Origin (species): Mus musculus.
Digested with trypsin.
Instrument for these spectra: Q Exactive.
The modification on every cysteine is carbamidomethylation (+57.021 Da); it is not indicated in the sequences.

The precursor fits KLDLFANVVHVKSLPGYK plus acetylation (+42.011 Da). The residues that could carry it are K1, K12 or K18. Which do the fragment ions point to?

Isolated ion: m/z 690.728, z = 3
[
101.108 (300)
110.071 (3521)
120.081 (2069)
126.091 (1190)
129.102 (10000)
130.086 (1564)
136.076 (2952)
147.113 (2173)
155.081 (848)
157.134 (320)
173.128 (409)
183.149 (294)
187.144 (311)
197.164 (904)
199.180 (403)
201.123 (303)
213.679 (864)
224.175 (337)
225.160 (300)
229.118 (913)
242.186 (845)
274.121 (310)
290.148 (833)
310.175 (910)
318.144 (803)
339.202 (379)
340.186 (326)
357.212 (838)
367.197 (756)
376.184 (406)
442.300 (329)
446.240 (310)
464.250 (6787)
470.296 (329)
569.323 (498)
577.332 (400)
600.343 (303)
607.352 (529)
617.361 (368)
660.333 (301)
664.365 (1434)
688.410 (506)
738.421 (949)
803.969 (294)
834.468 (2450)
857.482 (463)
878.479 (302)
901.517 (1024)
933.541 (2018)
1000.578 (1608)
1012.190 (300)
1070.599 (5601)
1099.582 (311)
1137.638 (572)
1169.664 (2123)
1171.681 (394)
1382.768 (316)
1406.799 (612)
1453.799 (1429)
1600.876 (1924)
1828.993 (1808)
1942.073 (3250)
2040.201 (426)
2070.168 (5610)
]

y1 at 147.113, y4 at 464.250 and y6 at 664.365 can be matched with the modification on K12, but not with it on K18. The evidence from y7 at 834.468, y9 at 1070.599 and y17 at 1942.073 fits K12 and not K1. Answer: K12 (KLDLFANVVHVK[+42.0106]SLPGYK).

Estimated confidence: confident
Annotation: 129.102 y1-H2O | 464.250 y4 | 2070.168 precursor | 1070.599 y9 | 110.071 immonium H | 1942.073 y17 | 136.076 immonium Y | 834.468 y7 | 147.113 y1 | 1169.664 y10 | 120.081 immonium F | 933.541 y8 | 1600.876 y14 | 1828.993 y16 | 1000.578 b9 | 130.086 y1-NH3 | 664.365 y6 | 1453.799 y13 | 126.091 immonium K(ac)-NH3 | 901.517 b8 | 738.421 b13-H2O++ | 229.118 internal LD | 310.175 y2 | 155.081 internal PG | 242.186 b2 | 357.212 b3 | 318.144 internal PGY | 367.197 y3 | 1406.799 b12 | 1137.638 b10 | 569.323 b10++ | 857.482 y15++ | 173.128 internal SL-CO | 376.184 internal DLF | 577.332 y5 | 339.202 b3-H2O | 617.361 b5 | 224.175 b2-H2O | 442.300 a4 | 470.296 b4 | 340.186 b3-NH3 | 1382.768 y12 | 446.240 y4-H2O | 600.343 b5-NH3 | 201.123 internal SL | 225.160 b2-NH3 | 101.108 a1 | 803.969 b14++